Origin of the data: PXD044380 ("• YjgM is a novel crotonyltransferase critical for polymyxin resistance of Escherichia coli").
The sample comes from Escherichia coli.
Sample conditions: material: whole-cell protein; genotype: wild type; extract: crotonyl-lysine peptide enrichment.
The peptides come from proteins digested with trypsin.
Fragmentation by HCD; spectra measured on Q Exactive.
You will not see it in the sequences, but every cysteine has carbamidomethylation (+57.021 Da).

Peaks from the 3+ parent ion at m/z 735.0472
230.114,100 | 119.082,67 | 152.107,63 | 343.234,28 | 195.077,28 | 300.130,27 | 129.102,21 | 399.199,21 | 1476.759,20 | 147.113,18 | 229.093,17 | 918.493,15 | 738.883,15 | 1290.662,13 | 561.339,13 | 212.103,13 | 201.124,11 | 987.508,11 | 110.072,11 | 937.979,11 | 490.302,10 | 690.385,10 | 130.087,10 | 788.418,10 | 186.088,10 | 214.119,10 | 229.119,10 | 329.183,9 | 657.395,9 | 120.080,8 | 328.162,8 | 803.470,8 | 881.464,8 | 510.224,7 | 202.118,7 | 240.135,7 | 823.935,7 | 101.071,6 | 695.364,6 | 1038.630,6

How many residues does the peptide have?
Residues: 19.

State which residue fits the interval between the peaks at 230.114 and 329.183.
Observed difference: 99.069. Matching residue: valine (V). Residue mass: 99.068.

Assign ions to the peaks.
y1 (147.113) | y2 (343.234) | y3 (490.302) | y4 (561.339) | y5 (690.385) | y6 (803.470) | y7 (918.493) | y10 (1290.662) | y11(2+) (695.364) | y12 (1476.759) | y12(2+) (738.883) | y13(2+) (788.418) | y14(2+) (823.935) | y16(2+) (937.979) | y17(2+) (987.508) | b2 (230.114) | b3 (329.183) | y1-H2O (129.102) | y1-NH3 (130.087) | b2-H2O (212.103) | a2 (202.118) | int(NA) (186.088) | int(DI-CO) (201.124) | int(VN) (214.119) | int(NN) (229.093) | int(DI) (229.119) | int(NNA) (300.130) | int(VNN) (328.162) | int(VNNA) (399.199) | imm Q (101.071) | imm F (120.080)

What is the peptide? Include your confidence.
TQVNNAVSVDEKDIEAFK[+68.0262]K (almost certain)